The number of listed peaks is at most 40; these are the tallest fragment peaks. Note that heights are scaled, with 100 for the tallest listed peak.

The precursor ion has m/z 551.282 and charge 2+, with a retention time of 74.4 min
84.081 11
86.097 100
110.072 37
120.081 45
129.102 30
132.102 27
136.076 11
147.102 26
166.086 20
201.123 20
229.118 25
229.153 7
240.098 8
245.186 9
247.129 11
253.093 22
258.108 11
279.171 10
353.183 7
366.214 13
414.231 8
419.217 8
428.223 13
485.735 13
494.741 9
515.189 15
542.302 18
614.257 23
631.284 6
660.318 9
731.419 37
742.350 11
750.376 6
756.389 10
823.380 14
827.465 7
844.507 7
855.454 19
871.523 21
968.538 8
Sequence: HDFDVKIDL
Conf.: 0.99
Alternatives: -
Modified residues: none
Formula: C50H76N12O16
Matched intensity: 51%
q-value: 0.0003
Protein: RNA polymerase-associated protein RTF1 homolog (RTF1, Q92541)
Residues: 662-670
Precursor neutral mass: 1100.549 Da
Residues whose order the peaks leave open: H1-D2, F3-D4
Interpreted peaks: 132.102 is y1; 247.129 is y2; 253.093 is b2; 515.189 is b4; 614.257 is b5; 742.350 is b6; 428.223 is b7^2+; 485.735 is b8^2+; 229.118 is y2-H2O; 419.217 is b7-H2O^2+; 84.081 is Imm-K-NH3; 86.097 is Imm-L/I; 110.072 is Imm-H; 120.081 is Imm-F

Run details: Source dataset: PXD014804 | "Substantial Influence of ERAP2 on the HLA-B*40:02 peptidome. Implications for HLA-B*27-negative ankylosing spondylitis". Organism of origin: Homo sapiens. Sample conditions: strain: HMy2.C1R transfected with HLA-B*40:02; material: B lymphoblastoid cells; extract: HLA class I-bound peptides (W6/32 immunoaffinity, acid elution). There was no protease digestion in this experiment. Acquired on Q Exactive with HCD.